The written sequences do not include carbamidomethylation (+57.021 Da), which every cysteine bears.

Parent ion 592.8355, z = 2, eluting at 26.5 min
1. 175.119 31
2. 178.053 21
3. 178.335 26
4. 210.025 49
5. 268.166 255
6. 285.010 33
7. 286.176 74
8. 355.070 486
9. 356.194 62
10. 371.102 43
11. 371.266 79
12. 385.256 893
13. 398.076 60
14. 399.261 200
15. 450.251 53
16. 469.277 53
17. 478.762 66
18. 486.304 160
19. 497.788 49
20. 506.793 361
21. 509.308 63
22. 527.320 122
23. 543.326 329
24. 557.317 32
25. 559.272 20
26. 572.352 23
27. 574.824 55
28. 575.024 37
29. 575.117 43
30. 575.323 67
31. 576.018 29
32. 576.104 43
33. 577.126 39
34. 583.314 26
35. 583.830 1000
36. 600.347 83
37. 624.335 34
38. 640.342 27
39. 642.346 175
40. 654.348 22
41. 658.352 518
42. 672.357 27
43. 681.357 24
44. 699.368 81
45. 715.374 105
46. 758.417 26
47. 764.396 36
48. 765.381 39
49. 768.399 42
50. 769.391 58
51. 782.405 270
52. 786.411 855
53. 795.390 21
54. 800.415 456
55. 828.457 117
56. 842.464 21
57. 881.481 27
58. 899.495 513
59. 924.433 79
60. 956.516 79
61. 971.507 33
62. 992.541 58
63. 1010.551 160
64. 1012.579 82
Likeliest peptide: ATILQDGTPIR
Reliability: 0.99
Calculated mass: 1183.6561 Da
Backbone bonds with an ion: 9 of 10
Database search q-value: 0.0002
Measured neutral mass: 1183.656 Da
Cleavage: one end was not made by the enzyme
Order not fixed by the main ion series: P9-I10
Peaks accounted for: y1+ (175.119); y3+ (385.256); y4+ (486.304); y5+ (543.326); y6+ (658.352); y7+ (786.411); y8+ (899.495); y8++ (450.251); y9+ (1012.579); y9++ (506.793); y10++ (557.317); b3+ (286.176); b4+ (399.261); b5+ (527.320); b6+ (642.346); b7+ (699.368); b8+ (800.415); b10+ (1010.551); y4-NH3+ (469.277); y6-H2O+ (640.342); y7-H2O+ (768.399); y7-NH3+ (769.391); y8-H2O+ (881.481); y9-H2O++ (497.788); b3-H2O+ (268.166); b5-H2O+ (509.308); b6-H2O+ (624.335); b7-H2O+ (681.357); b8-H2O+ (782.405); b10-H2O+ (992.541); a4+ (371.266); precursor-H2O++ (583.830)

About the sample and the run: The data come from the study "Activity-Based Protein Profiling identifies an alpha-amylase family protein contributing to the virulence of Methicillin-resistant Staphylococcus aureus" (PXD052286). Sample species: Staphylococcus aureus. Experimental condition: strain: USA300 JE2; material: cells; medium: tryptic soy agar with 100 mM MgCl2; time: 24 h growth; extract: streptavidin enrichment of probe-labelled proteins. For digestion, trypsin was used. The peptide ions were fragmented by CID; the mass spectrometer was LTQ Orbitrap.